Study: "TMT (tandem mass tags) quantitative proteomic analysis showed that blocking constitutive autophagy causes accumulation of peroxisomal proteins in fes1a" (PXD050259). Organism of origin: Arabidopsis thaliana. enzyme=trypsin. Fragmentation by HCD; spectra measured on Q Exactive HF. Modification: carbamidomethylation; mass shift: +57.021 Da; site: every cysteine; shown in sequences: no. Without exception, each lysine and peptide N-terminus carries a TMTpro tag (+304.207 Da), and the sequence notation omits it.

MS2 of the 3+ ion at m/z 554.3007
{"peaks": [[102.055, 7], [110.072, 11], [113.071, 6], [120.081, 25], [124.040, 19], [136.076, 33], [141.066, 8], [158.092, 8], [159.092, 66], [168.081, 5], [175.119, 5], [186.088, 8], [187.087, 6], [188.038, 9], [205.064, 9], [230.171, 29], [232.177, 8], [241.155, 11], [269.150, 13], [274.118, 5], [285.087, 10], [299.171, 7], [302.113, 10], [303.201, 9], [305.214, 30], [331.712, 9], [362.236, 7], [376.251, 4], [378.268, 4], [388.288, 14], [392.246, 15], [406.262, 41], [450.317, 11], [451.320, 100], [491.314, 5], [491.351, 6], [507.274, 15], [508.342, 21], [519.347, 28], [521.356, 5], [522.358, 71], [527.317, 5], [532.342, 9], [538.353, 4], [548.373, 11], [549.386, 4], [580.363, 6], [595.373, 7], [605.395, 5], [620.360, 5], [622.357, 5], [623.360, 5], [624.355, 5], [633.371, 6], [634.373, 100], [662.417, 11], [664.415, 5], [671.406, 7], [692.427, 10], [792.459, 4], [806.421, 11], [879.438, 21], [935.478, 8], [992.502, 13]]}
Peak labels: y1 +K = 451.320, y2 +A = 522.358, b1 +T = 406.262, b2 +I = 519.347, b3 +D = 634.373, b5 +WD = 935.478, b6 +G = 992.502, y3-CH4SO = 605.395, y4-CH4SO = 662.417, a1 = 378.268, a2 = 491.351, int. GM(ox) = 205.064, int. DW-CO = 274.118, int. DW = 302.113, imm. W = 159.092, whole tag = 305.214
Top hit: TIDWDGM(ox)AK (prob. 0.99)
PTMs: oxidation on M7 | Elemental formula: C61[13C]14H119N13[15N]4O22S | Calculated monoisotopic mass: 1659.8787 Da | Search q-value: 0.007 | Residues the ladder does not order: W4-D5